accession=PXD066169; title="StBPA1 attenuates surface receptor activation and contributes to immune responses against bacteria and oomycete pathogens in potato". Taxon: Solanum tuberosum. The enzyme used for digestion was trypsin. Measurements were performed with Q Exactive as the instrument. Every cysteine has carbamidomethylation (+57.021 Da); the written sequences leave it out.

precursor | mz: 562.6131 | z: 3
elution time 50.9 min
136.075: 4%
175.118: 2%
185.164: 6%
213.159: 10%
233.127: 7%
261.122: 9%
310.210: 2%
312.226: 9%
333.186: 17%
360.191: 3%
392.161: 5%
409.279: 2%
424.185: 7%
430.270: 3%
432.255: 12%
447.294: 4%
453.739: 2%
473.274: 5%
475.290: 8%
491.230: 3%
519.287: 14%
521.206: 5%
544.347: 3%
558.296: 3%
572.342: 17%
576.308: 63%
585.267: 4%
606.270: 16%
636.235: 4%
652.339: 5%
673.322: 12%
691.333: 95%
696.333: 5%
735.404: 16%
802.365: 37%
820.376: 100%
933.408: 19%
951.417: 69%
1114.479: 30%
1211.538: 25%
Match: VLVYPYMEN(deam)GSVASR (99%)
Modified residues: deamidation on N9
Elemental formula: C75H116N18O24S
Share of listed intensity explained: 96%
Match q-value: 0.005
Residues whose order the peaks leave open: V1-L2, A13-S14
What each peak is: 136.08 imm(Y); 175.12 y1; 185.16 a2; 213.16 b2; 233.13 int. YP-CO; 261.12 int. YP; 312.23 b3; 333.19 y3; 360.19 int. VYP; 392.16 int. PYM; 424.19 int. YPY; 432.26 y4; 447.29 a4; 473.27 int. LVYP; 475.29 b4; 519.29 y5; 521.21 int. PYME; 544.35 a5; 558.30 y6-H2O; 572.34 b5; 576.31 y6; 606.27 y11++; 636.24 int. PYMEN(deam); 673.32 y7-H2O; 691.33 y7; 735.40 b6; 802.37 y8-H2O; 820.38 y8; 933.41 y9-H2O; 951.42 y9; 1114.48 y10; 1211.54 y11